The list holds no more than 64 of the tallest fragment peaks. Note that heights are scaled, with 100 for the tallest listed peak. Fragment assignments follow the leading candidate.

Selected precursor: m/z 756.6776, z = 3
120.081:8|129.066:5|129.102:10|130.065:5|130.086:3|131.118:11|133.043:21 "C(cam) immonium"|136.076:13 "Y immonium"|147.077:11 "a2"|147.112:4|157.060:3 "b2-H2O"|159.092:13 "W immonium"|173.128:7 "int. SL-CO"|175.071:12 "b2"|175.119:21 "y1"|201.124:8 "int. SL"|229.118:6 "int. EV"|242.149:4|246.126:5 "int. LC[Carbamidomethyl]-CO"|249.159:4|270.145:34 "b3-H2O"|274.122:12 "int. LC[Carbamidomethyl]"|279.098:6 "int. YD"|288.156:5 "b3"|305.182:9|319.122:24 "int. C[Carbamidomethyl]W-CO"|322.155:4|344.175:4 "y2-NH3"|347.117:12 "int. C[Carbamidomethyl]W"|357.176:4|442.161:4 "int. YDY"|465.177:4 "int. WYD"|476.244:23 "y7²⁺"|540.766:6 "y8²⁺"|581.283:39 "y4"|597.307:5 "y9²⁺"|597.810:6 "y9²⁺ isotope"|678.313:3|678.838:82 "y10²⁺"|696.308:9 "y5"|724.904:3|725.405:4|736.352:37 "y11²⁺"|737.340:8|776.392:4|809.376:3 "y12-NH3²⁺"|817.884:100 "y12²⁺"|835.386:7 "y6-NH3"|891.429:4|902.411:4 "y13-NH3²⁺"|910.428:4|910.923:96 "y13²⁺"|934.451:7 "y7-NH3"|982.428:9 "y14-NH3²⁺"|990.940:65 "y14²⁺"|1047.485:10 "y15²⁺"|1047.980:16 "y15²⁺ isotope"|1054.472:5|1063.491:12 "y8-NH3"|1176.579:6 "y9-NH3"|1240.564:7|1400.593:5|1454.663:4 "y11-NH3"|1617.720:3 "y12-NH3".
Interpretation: SSLC[Carbamidomethyl]WYDYIEVRDGYWR (0.99)
Mods: carbamidomethylation on C4
Elemental formula: C104H142N26O30S
Mass error: +0.2 ppm
Share of listed intensity explained: 87%

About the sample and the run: Sample details: run type: standard. MS/MS fragmentation: HCD. No biological sample was used; the peptides were synthesised.